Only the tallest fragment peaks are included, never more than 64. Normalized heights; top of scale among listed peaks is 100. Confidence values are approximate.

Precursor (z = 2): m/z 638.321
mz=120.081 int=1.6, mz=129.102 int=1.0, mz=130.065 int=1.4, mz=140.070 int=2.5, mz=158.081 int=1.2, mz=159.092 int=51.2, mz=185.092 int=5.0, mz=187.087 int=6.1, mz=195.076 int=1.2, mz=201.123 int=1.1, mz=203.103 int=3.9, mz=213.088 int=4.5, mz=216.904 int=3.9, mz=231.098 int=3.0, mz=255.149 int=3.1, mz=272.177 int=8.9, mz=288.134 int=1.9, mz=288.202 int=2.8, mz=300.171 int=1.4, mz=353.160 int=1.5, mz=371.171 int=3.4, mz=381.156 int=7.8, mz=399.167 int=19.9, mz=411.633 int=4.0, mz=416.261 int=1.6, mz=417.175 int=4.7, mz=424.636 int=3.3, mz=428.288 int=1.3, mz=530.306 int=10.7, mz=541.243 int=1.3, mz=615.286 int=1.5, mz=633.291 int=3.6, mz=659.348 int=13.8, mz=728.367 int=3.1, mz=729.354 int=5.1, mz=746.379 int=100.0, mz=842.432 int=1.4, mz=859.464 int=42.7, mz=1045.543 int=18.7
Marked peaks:
288.202  y2 +RL
416.261  y3 +Q
530.306  y4 +N
659.348  y5 +E
746.379  y6 +S
859.464  y7 +L
1045.543  y8 +W
231.098  b2 +ET
417.175  b3 +W
728.367  y6-H2O
729.354  y6-NH3
842.432  y7-NH3
213.088  b2-H2O
399.167  b3-H2O
203.103  a2
201.123  int. LS
272.177  int. WL-CO
288.134  int. TW
300.171  int. WL
159.092  imm. W
Peptide: ETWLSENQRL - almost certain
PTMs: none; Monoisotopic mass: 1274.6255 Da; Matched intensity: 85%; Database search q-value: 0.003; Order not fixed by the main ion series: E1-T2, R9-L10

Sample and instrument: The sample derives from Homo sapiens. Recorded for this sample: extract: MHC class I immunoprecipitated peptides. No protease was added before measurement. Instrument for these spectra: orbitrap.